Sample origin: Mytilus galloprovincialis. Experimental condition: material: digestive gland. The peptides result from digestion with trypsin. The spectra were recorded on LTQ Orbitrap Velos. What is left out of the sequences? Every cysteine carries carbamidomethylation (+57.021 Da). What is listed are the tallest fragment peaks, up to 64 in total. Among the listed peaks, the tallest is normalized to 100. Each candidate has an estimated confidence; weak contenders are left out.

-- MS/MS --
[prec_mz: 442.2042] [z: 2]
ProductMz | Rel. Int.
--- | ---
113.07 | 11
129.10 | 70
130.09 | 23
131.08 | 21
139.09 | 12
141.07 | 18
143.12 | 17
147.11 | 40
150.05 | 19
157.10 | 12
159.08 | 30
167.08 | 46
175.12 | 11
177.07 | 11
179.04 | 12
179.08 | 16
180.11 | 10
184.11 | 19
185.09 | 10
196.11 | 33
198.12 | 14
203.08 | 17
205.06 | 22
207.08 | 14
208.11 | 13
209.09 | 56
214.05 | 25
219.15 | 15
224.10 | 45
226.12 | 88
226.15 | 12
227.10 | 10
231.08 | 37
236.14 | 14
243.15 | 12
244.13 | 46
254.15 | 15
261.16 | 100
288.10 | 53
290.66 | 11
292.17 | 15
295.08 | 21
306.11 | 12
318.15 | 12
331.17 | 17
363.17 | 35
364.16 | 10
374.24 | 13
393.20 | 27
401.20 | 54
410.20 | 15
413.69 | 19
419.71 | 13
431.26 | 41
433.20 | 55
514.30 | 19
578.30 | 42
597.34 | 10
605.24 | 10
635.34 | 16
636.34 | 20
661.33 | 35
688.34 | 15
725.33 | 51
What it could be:
1. GTM[+15.9949]M[+15.9949]GINK | confident
Modified residues: oxidation on M3 and oxidation on M4; Formula: C34H62N10O13S2; Calculated monoisotopic mass: 882.3939 Da; Mass error: -0.1 ppm; Intensity explained: 48%; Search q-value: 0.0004; Protein: Copper acquisition factor BIM1-like domain-containing protein (MGAL_10B035181, A0A8B6CQJ1); Residues: 29-36; Organism: Mytilus galloprovincialis; Precursor neutral mass: 882.394 Da
Marked peaks: 129.10: y1-H2O+; 130.09: y1-NH3+; 131.08: a2+; 141.07: b2-H2O+; 147.11: y1+; 159.08: b2+; 243.15: y2-H2O+; 244.13: y2-NH3+; 261.16: y2+; 288.10: b3-H2O+; 306.11: b3+; 318.15: int M[+15.9949]GI; 331.17: y6-CH4SO++; 363.17: y6++; 374.24: y3+; 410.20: prec-CH4SO++; 413.69: y7++; 431.26: y4+; 433.20: prec-H2O++; 514.30: y5-CH4SO+; 578.30: y5+; 605.24: b6-H2O+; 661.33: y6-CH4SO+; 725.33: y6+